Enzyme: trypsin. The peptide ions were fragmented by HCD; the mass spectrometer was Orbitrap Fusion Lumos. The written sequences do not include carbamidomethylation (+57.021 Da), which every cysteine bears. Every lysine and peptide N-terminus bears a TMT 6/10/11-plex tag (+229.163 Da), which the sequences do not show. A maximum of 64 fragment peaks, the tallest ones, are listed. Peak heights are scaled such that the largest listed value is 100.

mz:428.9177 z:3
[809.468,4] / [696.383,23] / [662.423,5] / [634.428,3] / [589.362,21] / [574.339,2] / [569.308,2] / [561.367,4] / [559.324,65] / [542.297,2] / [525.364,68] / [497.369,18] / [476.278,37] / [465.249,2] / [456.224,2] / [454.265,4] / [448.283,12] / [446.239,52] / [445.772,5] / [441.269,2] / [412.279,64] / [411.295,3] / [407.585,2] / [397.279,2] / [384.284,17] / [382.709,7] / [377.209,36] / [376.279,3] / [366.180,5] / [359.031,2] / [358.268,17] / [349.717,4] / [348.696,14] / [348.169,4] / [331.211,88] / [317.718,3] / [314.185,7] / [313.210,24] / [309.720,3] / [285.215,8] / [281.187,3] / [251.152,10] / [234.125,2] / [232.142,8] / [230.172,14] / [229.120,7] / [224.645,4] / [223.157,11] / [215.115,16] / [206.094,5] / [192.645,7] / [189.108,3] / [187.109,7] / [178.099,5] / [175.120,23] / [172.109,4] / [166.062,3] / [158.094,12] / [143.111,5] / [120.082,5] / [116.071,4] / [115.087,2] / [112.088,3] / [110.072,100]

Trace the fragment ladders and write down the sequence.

The precursor ion at m/z 428.9177 carries charge 3+, so its neutral mass is 1283.731 Da.

Starting from water plus a proton (19.018), the y series reads from the C-terminus:
y1 175.120: +156.102 = R
y2 232.142: +57.022 = G
y3 331.211: +99.069 = V
y4 446.239: +115.028 = D
y5 559.324: +113.085 = L/I
y6 696.383: +137.059 = H
y7 809.468: +113.085 = L/I
From the final y ion to the whole peptide (MH+): 475.27 = a gap, perhaps M(+15.99) + V, after taking off the terminal +229.16

We read the b series from the N-terminus, starting from a proton (1.007):
b1 377.209: +376.202 = M(+15.99) with the terminal +229.16
b2 476.278: +99.069 = V
b3 589.362: +113.084 = L/I

The matched peptide reads M(ox)VIHLDVGR and has a calculated mass of 1283.722 Da. The steps do not tell L from I, so the letters chosen there are not shown by the ladders.

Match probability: 99%
Labelled peaks: {"175.120": "y1", "232.142": "y2", "331.211": "y3", "446.239": "y4", "559.324": "y5", "696.383": "y6", "348.696": "y6++", "809.468": "y7", "377.209": "b1", "476.278": "b2", "589.362": "b3", "158.094": "y1-NH3", "215.115": "y2-NH3", "314.185": "y3-NH3", "542.297": "y5-NH3", "445.772": "y8-H2O++", "412.279": "b2-CH4SO", "525.364": "b3-CH4SO", "662.423": "b4-CH4SO", "448.283": "a2", "561.367": "a3", "407.585": "parent-CH4SO+++", "223.157": "int(IH-CO)", "229.120": "int(LD)", "251.152": "int(IH)", "366.180": "int(HLD)", "465.249": "int(HLDV)", "110.072": "immonium H", "112.088": "immonium R-NH3", "230.172": "intact tag"}